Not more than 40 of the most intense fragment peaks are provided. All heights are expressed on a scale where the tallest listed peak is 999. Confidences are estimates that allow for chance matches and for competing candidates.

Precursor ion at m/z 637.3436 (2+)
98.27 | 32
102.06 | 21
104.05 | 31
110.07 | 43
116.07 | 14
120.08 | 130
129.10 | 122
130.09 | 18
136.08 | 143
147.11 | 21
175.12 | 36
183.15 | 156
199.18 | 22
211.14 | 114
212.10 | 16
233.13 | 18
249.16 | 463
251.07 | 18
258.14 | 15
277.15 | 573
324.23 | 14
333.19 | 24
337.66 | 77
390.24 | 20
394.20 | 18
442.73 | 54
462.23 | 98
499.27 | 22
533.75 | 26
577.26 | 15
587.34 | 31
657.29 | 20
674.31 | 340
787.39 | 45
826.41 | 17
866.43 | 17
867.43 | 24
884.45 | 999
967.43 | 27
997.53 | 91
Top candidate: IYIPLPDEASR
Confidence: almost certain, 99%
Next best: nothing close
Elemental formula: C58H92N14O18; Monoisotopic mass: 1272.6714 Da; Precursor mass error: +1.0 ppm; Explained intensity: 85%; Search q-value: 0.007; Residues the ladder does not order: I1-Y2, A9-S10
Ion assignments:
98.27 | 32 ?
102.06 | 21 imm E
104.05 | 31 ?
110.07 | 43 ?
116.07 | 14 ?
120.08 | 130 ?
129.10 | 122 ?
130.09 | 18 ?
136.08 | 143 imm Y
147.11 | 21 ?
175.12 | 36 y1
183.15 | 156 IP-CO internal
199.18 | 22 ?
211.14 | 114 IP internal
212.10 | 16 ?
233.13 | 18 ?
249.16 | 463 a2
251.07 | 18 ?
258.14 | 15 ?
277.15 | 573 b2
324.23 | 14 IPL internal
333.19 | 24 y3
337.66 | 77 y6^2
390.24 | 20 b3
394.20 | 18 y7^2
442.73 | 54 y8^2
462.23 | 98 y4
499.27 | 22 y9^2
533.75 | 26 ?
577.26 | 15 y5
587.34 | 31 ?
657.29 | 20 y6-NH3
674.31 | 340 y6
787.39 | 45 y7
826.41 | 17 ?
866.43 | 17 y8-H2O
867.43 | 24 y8-NH3
884.45 | 999 y8
967.43 | 27 ?
997.53 | 91 y9

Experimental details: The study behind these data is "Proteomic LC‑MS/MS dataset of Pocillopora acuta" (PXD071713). The sample comes from Pocillopora acuta. Enzyme used for proteolysis: trypsin. Tandem mass spectra were obtained on Q Exactive HF by means of HCD fragmentation.